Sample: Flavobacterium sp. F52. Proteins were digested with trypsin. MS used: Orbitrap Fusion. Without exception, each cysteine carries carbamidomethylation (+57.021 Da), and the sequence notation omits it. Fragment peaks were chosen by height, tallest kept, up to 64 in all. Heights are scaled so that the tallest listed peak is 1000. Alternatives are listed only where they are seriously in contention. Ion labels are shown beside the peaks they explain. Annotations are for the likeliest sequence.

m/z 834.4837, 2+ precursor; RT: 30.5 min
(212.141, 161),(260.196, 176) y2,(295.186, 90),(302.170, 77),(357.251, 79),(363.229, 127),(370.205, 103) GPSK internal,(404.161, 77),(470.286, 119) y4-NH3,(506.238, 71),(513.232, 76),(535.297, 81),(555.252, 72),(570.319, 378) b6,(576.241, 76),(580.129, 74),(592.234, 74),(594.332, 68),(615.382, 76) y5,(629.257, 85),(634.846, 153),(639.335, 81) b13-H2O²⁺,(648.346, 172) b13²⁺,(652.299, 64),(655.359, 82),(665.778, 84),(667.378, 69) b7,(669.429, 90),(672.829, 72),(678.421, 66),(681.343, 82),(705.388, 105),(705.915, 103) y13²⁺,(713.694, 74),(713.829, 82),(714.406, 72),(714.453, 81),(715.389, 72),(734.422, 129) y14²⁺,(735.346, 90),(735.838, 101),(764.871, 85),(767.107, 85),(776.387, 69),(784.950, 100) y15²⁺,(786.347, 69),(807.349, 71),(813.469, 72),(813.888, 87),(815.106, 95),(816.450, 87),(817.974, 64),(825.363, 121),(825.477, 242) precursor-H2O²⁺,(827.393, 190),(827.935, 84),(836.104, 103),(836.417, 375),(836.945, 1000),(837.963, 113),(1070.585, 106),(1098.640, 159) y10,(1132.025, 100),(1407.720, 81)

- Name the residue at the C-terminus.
  Residue: lysine (K).

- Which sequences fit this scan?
  VTGPSKPSSVIQNIIK 99%

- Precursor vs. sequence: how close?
  From the calculated m/z, 834.4882, an error of -5.3 ppm follows.